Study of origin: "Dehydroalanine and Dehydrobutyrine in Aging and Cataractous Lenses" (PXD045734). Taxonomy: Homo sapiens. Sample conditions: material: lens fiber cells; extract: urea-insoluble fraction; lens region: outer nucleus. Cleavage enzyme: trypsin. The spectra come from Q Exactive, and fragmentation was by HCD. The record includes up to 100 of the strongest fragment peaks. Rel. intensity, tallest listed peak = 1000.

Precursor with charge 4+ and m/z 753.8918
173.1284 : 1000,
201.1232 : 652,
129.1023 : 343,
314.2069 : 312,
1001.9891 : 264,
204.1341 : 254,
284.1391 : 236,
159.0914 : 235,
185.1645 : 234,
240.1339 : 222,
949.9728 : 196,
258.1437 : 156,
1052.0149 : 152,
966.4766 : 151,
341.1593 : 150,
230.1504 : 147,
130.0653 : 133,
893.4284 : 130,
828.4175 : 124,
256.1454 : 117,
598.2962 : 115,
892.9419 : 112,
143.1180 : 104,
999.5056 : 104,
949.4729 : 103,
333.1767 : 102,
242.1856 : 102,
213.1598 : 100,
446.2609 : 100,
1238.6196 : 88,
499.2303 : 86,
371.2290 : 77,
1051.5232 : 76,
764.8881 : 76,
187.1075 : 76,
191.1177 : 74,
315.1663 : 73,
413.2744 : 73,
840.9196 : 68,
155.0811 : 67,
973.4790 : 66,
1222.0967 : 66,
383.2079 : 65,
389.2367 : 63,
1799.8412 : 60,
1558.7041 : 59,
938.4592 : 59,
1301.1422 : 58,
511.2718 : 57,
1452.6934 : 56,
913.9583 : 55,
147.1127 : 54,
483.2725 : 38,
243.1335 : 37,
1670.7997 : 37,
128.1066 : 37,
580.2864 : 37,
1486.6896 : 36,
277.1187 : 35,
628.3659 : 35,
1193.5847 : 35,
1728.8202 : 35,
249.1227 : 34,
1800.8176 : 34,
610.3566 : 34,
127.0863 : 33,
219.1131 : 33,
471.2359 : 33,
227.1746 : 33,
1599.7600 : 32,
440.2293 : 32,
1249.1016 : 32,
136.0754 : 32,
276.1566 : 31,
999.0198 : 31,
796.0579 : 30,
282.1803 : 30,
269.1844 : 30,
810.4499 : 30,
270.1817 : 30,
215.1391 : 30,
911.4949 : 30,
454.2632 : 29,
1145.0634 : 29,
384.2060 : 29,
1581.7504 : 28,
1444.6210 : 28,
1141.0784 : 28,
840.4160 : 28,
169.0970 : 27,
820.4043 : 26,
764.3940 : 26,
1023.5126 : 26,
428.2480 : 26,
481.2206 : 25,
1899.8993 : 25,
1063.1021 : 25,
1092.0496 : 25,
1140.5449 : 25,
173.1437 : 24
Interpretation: SIIVSAGPWVAFEQSNFRGEMFILE(cam)K
Match probability: 0.40
Alternatives: SIIVSAGPWVAFEQSNFRGEMFILEK(cam), probability 0.25; SIIVSAGPWVAFEQSNFRGEM(cam)FILEK, probability 0.05
Localization is not certain.
Peak labels, assuming the first: 147.1127 is y1 +K, 333.1767 is y2 +E(cam), 446.2609 is y3 +L, 1023.5126 is y8, 828.4175 is y13++, 892.9419 is y14++ +E, 966.4766 is y15++ +F, 1001.9891 is y16++ +A, 1051.5232 is y17++ +V, 201.1232 is b2 +SI, 314.2069 is b3 +I, 413.2744 is b4 +V, 628.3659 is b7 +SAG, 911.4949 is b9 +PW, 129.1023 is y1-H2O, 315.1663 is y2-H2O, 428.2480 is y3-H2O, 949.4729 is y7-NH3, 610.3566 is b7-H2O, 1145.0634 is b21-H2O++, 173.1284 is a2, 240.1339 is VSA-H2O internal, 258.1437 is VSA internal, 341.1593 is GPW internal, 371.2290 is IVSA internal, 383.2079 is PWV internal, 440.2293 is GPWV internal, 159.0914 is imm(W)